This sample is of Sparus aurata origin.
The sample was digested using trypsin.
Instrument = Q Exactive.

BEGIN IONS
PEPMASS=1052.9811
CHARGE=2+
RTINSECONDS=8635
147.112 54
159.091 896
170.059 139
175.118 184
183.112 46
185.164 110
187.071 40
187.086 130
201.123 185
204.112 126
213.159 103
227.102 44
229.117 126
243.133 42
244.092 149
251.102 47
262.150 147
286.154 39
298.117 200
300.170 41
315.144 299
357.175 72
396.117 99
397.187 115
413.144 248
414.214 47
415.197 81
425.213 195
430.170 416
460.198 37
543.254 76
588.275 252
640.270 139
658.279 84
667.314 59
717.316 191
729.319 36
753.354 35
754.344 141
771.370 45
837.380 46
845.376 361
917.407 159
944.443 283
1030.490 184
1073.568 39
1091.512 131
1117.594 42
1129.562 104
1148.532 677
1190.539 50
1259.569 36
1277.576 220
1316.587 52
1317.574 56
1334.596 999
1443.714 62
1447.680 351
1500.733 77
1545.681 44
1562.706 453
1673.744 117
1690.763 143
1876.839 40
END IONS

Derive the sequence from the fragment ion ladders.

Converting the precursor at m/z 1052.9811 (2+) to neutral mass gives 2103.948 Da.

Take water plus a proton (19.018) as the start and read the y series from the C-terminus:
y1 175.118: +156.100 = R
y2 262.150: +87.032 = S
y3 425.213: +163.063 = Y
y4 588.275: +163.062 = Y
y5 717.316: +129.041 = E
y6 845.376: +128.060 = Q
y7 944.443: +99.067 = V
y8 1091.512: +147.069 = F
y9 1148.532: +57.020 = G
y10 1277.576: +129.044 = E
y11 1334.596: +57.020 = G
y12 1447.680: +113.084 = L/I
y13 1562.706: +115.026 = D
y14 1690.763: +128.057 = Q
y15 1876.839: +186.076 = W
Last y ion to MH+: 228.12 = possibly D + L/I, or E + V

b ions in order from the N-terminus, measured from a proton (1.007):
b2 229.117: +228.110 = possibly D + L/I, or E + V, or M + P
b3 415.197: +186.080 = W
b4 543.254: +128.057 = Q
b5 658.279: +115.025 = D
b6 771.370: +113.091 = L/I

Putting the steps together: <gap 228.110>WQDLGEGFVQEYYSR. This is not a full sequence. L stands for leucine or isoleucine, which have the same mass.

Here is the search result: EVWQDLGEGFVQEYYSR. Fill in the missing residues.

Gap 228.110 -> EV (228.111)
Whole peptide: calculated 2103.954 Da, measured 2103.948.

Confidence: secure
Assigned peaks: 159.09 (W immonium), 175.12 (y1), 187.07 (internal GE), 201.12 (a2), 229.12 (b2), 244.09 (internal QD), 251.10 (internal YS), 262.15 (y2), 286.15 (internal VW), 315.14 (internal WQ), 357.18 (internal QDL), 397.19 (b3-H2O), 414.21 (internal VWQ), 415.20 (b3), 425.21 (y3), 430.17 (internal WQD), 543.25 (b4), 588.28 (y4), 640.27 (b5-H2O), 658.28 (b5), 717.32 (y5), 753.35 (b6-H2O), 754.34 (b6-NH3), 771.37 (b6), 837.38 (y14-NH3²⁺), 845.38 (y6), 944.44 (y7), 1091.51 (y8), 1148.53 (y9), 1259.57 (y10-H2O), 1277.58 (y10), 1316.59 (y11-H2O), 1317.57 (y11-NH3), 1334.60 (y11), 1447.68 (y12), 1545.68 (y13-NH3), 1562.71 (y13), 1673.74 (y14-NH3), 1690.76 (y14), 1876.84 (y15)